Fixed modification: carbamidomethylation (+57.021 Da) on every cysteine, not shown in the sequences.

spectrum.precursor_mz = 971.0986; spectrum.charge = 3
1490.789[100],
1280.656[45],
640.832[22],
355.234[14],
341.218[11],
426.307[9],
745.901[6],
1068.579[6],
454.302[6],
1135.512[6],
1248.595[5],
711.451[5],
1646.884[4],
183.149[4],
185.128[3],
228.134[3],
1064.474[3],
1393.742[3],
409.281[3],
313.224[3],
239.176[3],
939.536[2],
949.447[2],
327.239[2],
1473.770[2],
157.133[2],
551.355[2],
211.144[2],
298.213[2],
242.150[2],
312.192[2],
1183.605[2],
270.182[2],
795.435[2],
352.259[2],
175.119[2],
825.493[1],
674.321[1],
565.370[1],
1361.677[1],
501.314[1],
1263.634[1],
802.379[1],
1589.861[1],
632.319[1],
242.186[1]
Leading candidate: STEEAMMADEQAQQIIADFQNEQQR - highly likely, 90%
PTMs: none
Explained intensity: 7%
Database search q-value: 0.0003
Neutral mass: 2910.274 Da
Residues the ladder does not order: S1-Q14, N21-Q24
Fragment assignments:
175.119	y1
674.321	y5
802.379	y6
949.447	y7
1064.474	y8
1135.512	y9
1248.595	y10
1361.677	y11

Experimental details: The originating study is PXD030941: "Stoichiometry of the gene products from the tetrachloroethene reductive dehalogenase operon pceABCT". Proteolytic enzyme: trypsin. Mass spectrometer used: Orbitrap Exploris 480.